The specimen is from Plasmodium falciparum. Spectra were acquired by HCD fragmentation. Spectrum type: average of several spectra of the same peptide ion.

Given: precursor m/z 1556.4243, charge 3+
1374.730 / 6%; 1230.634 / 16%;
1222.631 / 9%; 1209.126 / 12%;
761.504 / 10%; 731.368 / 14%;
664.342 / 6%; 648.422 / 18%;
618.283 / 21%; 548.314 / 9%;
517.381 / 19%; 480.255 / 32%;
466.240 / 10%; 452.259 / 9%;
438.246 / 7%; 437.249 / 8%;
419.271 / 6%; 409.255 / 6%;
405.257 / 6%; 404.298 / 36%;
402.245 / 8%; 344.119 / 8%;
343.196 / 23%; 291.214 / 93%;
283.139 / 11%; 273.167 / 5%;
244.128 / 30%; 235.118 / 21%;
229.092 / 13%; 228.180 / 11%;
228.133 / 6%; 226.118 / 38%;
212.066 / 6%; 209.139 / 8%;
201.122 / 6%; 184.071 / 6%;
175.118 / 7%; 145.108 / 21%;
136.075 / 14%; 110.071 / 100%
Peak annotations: 291.214 y1 +K(itraq4), 419.271 y2 +Q, 548.314 y3 +E, 273.167 b1 +(itraq4)-Q, 618.283 b4 +SEE, 731.368 b5 +I, 1374.730 b9, 402.245 y2-NH3, 110.071 immonium H, 145.108 tag ion
Top hit: (itraq4)-QSEEIIEEK(itraq4)PEEVVEQVEETHEEPLEQEQELDEQK(itraq4)
Chance of being right: 60%
Close rivals: none